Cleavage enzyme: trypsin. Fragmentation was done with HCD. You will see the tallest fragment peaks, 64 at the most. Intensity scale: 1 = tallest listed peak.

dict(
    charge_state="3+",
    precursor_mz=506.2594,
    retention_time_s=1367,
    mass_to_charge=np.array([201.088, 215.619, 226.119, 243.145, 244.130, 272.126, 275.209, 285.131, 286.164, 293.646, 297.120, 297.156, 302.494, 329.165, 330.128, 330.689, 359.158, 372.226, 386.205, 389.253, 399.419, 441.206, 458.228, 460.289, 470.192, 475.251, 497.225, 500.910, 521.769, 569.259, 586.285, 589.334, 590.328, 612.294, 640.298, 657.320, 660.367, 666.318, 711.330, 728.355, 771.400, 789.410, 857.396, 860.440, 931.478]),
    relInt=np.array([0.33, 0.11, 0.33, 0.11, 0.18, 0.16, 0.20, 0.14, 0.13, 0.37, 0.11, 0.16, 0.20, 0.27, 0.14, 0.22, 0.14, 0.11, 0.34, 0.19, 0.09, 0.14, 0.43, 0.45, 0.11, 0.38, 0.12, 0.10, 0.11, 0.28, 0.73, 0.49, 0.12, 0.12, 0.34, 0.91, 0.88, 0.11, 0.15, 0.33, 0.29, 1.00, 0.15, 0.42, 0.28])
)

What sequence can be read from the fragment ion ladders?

The precursor, m/z 506.2594 with charge state 3+, has neutral mass 1515.756 Da.

The y series is read from the C-terminus and starts from water plus a proton (19.018):
y2 275.209: +256.191 = possibly K + K
y3 389.253: +114.044 = N
y4 460.289: +71.036 = A
y5 589.334: +129.045 = E
y6 660.367: +71.033 = A
y7 789.410: +129.043 = E
y8 860.440: +71.030 = A
y9 931.478: +71.038 = A
End of the y ladder to MH+: 585.29 = a gap that this step does not resolve

Reading from the N-terminal end, the b series starts at a proton (1.007):
b2 244.130: +243.123 = a gap, perhaps D + K, or R + S
b3 359.158: +115.028 = D
b4 458.228: +99.070 = V
b5 586.285: +128.057 = Q
b6 657.320: +71.035 = A
b7 728.355: +71.035 = A
b8 857.396: +129.041 = E

Combined: [243.123]DVQAAEAEAN[256.191]. These steps give only the mass of each gap.

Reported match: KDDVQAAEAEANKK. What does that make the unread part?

- KD: calculated 243.122, observed 243.123
- KK: calculated 256.190, observed 256.191
Peptide mass: 1515.753 Da (calculated).

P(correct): 0.99
Identified fragments: {"275.209": "y2", "389.253": "y3", "460.289": "y4", "589.334": "y5", "660.367": "y6", "330.689": "y6++", "789.410": "y7", "860.440": "y8", "931.478": "y9", "244.130": "b2", "359.158": "b3", "458.228": "b4", "586.285": "b5", "293.646": "b5++", "657.320": "b6", "329.165": "b6++", "728.355": "b7", "857.396": "b8", "372.226": "y3-NH3", "286.164": "y5-H2O++", "771.400": "y7-H2O", "386.205": "y7-H2O++", "521.769": "y10-NH3++", "226.119": "b2-H2O", "441.206": "b4-NH3", "569.259": "b5-NH3", "285.131": "b5-NH3++", "640.298": "b6-NH3", "711.330": "b7-NH3", "201.088": "int(AE)", "243.145": "int(NK)", "272.126": "int(AAE)", "330.128": "int(DDV)"}